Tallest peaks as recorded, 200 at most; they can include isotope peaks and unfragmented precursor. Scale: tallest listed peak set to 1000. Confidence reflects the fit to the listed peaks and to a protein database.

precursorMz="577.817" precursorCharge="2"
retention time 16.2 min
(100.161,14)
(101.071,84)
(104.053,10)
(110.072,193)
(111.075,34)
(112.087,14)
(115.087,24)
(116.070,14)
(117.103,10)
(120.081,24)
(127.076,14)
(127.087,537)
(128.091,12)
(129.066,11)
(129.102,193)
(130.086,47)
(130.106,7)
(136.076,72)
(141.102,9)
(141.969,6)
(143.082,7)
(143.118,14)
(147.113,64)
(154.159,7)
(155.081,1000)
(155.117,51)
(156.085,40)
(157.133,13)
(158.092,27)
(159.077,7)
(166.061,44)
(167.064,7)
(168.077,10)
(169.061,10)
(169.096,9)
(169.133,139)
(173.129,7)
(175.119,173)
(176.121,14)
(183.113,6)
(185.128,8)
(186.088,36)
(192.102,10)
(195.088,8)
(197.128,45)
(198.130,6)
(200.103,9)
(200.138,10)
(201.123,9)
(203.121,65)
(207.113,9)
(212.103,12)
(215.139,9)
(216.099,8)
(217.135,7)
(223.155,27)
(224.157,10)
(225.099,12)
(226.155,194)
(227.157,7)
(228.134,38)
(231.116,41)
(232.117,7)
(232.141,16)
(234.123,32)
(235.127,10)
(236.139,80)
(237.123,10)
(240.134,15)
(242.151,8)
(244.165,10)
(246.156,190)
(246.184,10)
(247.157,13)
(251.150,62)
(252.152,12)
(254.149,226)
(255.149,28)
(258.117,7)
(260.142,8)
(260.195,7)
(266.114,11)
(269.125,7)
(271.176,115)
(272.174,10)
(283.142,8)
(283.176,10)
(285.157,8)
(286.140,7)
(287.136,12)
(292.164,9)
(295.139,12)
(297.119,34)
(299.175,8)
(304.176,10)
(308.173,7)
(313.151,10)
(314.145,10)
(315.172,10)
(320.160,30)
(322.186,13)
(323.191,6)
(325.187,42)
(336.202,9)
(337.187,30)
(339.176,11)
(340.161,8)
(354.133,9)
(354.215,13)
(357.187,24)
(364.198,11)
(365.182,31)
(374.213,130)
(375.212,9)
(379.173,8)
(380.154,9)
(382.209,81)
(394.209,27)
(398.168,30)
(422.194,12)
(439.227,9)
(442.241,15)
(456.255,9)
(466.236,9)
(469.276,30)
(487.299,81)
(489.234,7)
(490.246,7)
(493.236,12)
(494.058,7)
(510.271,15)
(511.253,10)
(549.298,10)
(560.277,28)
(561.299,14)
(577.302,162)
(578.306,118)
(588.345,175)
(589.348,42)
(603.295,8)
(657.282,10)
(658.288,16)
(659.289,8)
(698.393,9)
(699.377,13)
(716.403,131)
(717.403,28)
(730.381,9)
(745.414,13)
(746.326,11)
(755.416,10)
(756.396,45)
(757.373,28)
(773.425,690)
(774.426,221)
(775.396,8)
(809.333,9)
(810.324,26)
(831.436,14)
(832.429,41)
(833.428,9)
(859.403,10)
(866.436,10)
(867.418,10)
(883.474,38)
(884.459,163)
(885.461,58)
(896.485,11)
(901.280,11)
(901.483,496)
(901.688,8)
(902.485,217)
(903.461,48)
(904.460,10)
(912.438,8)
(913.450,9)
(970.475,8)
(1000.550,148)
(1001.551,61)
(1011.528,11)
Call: GPVQGQTIQAR
Match confidence: 99%
Other possibilities: nothing close
Chemical formula: C48H83N17O16; Monoisotopic mass: 1153.6204 Da; Cleavages seen: 9 of 10; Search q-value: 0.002; Protein match: CUE domain-containing protein (PCOR1329_LOCUS31040, A0ABN9SND1); Residues: 351-361; Precursor neutral mass: 1153.619 Da; Stretches of unproven order: G1-P2
Assigned peaks: immonium Q (101.071) | immonium R-NH3 (112.087) | a2 (127.087) | a2 isotope (128.091) | b2 (155.081) | b2 isotope (156.085) | y1-NH3 (158.092) | internal PV-CO (169.133) | y1 (175.119) | y1 isotope (176.121) | internal QG (186.088) | internal PV (197.128) | internal PV isotope (198.130) | internal QA (200.103) | internal VQ-CO (200.138) | internal TI (215.139) | a3 (226.155) | a3 isotope (227.157) | internal VQ (228.134) | b3-H2O (236.139) | internal IQ (242.151) | y2 (246.156) | y2 isotope (247.157) | b3 (254.149) | internal GQT-H2O (269.125) | internal VQG (285.157) | internal GQT (287.136) | internal QGQ (314.145) | internal PVQ (325.187) | a4 (354.215) | y3-NH3 (357.187) | b4-H2O (364.198) | b4-NH3 (365.182) | y3 (374.213) | b4 (382.209) | b5 (439.227) | y8-H2O(2+) (442.241) | y4 (487.299) | y5 (588.345) | y5 isotope (589.348) | y6-H2O (698.393) | y6-NH3 (699.377) | y6 (716.403) | y6 isotope (717.403) | y7-H2O (755.416) | y7-NH3 (756.396) | y7 (773.425) | y7 isotope (774.426) | y8-H2O (883.474) | y8-NH3 (884.459) | y8-NH3 isotope (885.461) | y8 (901.483) | y8 isotope (902.485) | y9 (1000.550) | y9 isotope (1001.551)

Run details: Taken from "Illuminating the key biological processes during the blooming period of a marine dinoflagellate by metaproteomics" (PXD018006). The sample is from Prorocentrum donghaiense. Sample details: material: cells (field phytoplankton); setting: coastal sea, dinoflagellate bloom area; extract: tryptic peptides, high-pH reversed-phase fraction. Digestion protease: trypsin. MS2 spectra: HCD, acquired on Q Exactive HF.